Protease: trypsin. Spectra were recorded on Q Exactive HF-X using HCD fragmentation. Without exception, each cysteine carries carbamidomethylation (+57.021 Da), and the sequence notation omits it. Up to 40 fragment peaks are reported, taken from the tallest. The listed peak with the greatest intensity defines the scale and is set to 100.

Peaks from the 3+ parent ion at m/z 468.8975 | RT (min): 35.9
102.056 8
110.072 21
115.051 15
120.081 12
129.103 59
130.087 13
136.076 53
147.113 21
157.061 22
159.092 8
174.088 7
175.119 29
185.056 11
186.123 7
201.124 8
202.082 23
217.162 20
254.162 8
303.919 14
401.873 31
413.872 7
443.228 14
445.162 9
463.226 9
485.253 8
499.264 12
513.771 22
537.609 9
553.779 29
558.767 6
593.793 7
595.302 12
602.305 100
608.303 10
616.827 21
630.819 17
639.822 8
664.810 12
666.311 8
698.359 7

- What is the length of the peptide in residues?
  The peptide has 11 residues.

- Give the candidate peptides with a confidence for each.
  #1 SNPHRDFYNVR (confidence 99%)

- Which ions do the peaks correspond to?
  {"imm(H)": 110.072, "imm(F)": 120.081, "imm(Y)": 136.076, "a2": 174.088, "y1": 175.119, "b2-NH3": 185.056, "b2": 202.082, "y9^3+": 401.873, "p-NH3^3+": 463.226, "y7^2+": 485.253, "y8^2+": 553.779, "y9-NH3^2+": 593.793, "y9^2+": 602.305, "y5": 698.359}